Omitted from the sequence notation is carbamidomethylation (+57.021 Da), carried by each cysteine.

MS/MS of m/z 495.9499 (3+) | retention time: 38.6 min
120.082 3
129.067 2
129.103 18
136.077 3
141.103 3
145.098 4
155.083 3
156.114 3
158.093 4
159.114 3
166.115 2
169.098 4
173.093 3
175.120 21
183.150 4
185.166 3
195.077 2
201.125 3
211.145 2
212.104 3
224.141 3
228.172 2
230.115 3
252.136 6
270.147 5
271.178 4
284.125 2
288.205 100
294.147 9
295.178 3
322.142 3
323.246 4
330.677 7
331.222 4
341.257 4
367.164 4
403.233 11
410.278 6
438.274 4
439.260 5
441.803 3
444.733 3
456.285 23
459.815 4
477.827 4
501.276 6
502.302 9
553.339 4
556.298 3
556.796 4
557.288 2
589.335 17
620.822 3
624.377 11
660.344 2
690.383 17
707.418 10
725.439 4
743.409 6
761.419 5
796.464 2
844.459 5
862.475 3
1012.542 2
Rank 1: KVIDPATATSVDLR
Match confidence: confident, 99%
PTMs: none | Elemental formula: C64H112N18O22 | Calculated mass: 1484.8199 Da | Precursor mass error: +5.4 ppm | Protein: T-complex protein 1 subunit delta (CCT4, P50991) | Position in protein: 193-206 | Protein's organism: Homo sapiens | Neutral mass: 1484.828 Da
Fragment annotation: 175.120 is y1 | 288.205 is y2 | 403.233 is y3 | 502.302 is y4 | 589.335 is y5 | 690.383 is y6 | 761.419 is y7 | 862.475 is y8 | 228.172 is b2 | 341.257 is b3 | 456.285 is b4 | 553.339 is b5 | 624.377 is b6 | 796.464 is b8 | 158.093 is y1-17 | 271.178 is y2-17 | 743.409 is y7-18 | 844.459 is y8-18 | 1012.542 is y10-18 | 211.145 is b2-17 | 323.246 is b3-18 | 438.274 is b4-18 | 439.260 is b4-17 | 707.418 is b7-18 | 141.103 is internal PA-28 | 145.098 is internal AT-28 | 155.083 is internal AT-18 | 169.098 is internal PA | 173.093 is internal AT | 252.136 is internal PAT-18 | 270.147 is internal PAT | 284.125 is internal DPA

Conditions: The sample is from Homo sapiens. Fragmentation technique: HCD.